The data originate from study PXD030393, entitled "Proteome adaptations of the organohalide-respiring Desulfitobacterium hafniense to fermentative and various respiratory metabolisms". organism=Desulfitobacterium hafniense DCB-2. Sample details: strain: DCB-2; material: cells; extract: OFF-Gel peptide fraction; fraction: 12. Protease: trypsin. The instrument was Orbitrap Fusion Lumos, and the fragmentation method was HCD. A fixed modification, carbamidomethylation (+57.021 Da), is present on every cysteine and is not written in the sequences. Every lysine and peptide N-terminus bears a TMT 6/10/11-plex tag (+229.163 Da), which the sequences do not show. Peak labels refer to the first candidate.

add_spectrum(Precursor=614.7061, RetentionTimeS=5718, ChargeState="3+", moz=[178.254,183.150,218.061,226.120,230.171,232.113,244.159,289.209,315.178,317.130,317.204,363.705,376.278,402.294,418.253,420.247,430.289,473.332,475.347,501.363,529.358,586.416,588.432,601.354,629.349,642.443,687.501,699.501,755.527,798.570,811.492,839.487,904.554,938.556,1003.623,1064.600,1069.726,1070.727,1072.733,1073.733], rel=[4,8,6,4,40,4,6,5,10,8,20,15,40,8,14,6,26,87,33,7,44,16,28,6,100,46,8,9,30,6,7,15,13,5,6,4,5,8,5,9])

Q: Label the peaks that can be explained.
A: cleaved tag (230.171), internal VGC (317.130), y1 (376.278), b2 (418.253), y2 (475.347), y3 (588.432), a4 (601.354), b4 (629.349), y4 (687.501), a6 (811.492), b6 (839.487), y6 (904.554), b7 (938.556), y7 (1003.623)

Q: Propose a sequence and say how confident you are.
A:
1) TSPNPLVGCVIVK, 99%

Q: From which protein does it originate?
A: Riboflavin biosynthesis protein RibD (Dhaf_2808, B8FXB3), residues 22 to 34.

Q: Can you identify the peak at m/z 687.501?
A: The ion y4 accounts for m/z 687.501: the last 4 residues (VIVK), charge 1+.